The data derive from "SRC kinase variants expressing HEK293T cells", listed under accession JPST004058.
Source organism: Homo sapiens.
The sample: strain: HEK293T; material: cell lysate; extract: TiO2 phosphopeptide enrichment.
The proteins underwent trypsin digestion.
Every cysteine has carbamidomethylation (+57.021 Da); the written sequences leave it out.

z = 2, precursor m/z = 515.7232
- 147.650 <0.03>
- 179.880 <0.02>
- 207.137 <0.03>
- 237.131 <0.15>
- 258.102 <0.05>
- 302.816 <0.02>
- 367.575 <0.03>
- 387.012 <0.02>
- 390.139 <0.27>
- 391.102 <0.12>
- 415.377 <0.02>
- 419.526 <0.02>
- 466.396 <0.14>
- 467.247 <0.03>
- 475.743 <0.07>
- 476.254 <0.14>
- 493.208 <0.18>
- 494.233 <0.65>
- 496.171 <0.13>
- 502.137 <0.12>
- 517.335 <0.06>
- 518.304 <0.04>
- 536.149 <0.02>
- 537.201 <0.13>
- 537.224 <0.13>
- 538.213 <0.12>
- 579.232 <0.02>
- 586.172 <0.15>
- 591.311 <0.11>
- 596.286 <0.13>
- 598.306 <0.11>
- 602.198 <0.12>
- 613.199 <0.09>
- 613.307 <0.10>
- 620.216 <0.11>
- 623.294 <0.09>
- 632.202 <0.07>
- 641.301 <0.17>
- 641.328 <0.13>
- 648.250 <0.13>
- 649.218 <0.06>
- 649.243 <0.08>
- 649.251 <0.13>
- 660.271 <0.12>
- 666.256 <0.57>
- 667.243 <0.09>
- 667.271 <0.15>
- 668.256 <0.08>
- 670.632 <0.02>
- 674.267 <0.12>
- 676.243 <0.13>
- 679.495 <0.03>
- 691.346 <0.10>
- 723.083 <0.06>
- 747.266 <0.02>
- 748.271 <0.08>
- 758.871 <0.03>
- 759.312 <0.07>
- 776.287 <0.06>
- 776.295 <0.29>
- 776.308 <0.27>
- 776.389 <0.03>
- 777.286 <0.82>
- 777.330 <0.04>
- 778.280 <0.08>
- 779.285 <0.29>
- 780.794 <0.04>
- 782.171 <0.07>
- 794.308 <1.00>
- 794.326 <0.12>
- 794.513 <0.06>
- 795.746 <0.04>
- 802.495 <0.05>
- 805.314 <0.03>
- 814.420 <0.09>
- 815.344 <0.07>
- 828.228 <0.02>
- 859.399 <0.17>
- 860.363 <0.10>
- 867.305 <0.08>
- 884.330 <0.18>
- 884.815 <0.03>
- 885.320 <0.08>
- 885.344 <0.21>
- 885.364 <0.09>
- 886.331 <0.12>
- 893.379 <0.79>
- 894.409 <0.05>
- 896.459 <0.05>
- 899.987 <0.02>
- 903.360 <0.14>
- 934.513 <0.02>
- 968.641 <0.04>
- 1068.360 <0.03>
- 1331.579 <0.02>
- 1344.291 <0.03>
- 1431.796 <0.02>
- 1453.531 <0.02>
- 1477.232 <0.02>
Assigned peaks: b2 at 237.13, y2 at 390.14, internal FY(ph) at 391.10, b4 at 494.23, y3 at 537.20, a5 at 613.31, b5-H2O at 623.29, b5 at 641.30, y4-H2O at 648.25, y4-NH3 at 649.22, y4 at 666.26, y5-H2O at 776.31, y5-NH3 at 777.29, y5 at 794.31, b6-NH3 at 867.31, b6 at 884.33, y6 at 893.38
Candidate sequences:
#1 HVQEFY(ph)K [near certain, 99%]
Modified residues: phosphorylation on Y6
Elemental formula: C45H64N11O15P
Error: -0.2 ppm
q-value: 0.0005
Protein: Zinc finger MYM-type protein 1 (ZMYM1, Q5SVZ6)
Taxon: Homo sapiens
Neutral mass: 1029.432 Da